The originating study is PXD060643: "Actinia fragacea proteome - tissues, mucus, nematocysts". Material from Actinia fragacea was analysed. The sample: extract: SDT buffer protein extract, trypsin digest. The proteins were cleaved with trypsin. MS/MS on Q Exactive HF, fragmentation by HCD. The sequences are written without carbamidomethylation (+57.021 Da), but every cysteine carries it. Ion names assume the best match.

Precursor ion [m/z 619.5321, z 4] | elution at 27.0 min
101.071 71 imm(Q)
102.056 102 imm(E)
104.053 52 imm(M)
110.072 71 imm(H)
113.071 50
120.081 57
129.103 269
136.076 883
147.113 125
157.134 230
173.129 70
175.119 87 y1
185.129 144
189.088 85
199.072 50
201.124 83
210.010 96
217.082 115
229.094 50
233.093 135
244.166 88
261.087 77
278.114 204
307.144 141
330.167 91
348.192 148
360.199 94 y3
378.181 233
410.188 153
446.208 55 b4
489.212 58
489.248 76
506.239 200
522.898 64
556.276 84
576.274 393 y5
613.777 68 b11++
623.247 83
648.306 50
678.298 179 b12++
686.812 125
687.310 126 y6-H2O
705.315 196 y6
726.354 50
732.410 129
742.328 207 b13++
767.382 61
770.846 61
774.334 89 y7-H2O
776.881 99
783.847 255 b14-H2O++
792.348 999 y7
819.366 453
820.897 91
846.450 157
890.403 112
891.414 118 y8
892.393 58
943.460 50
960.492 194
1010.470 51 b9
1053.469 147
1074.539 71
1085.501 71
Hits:
1. GMKEENALHSEEQTVSESENAR, secure
Error: +0.5 ppm; Matched intensity: 34%; Measured neutral mass: 2474.099 Da; Residues whose order the peaks leave open: G1-E4, E5-H9, S10-E11, S18-E19, N20-A21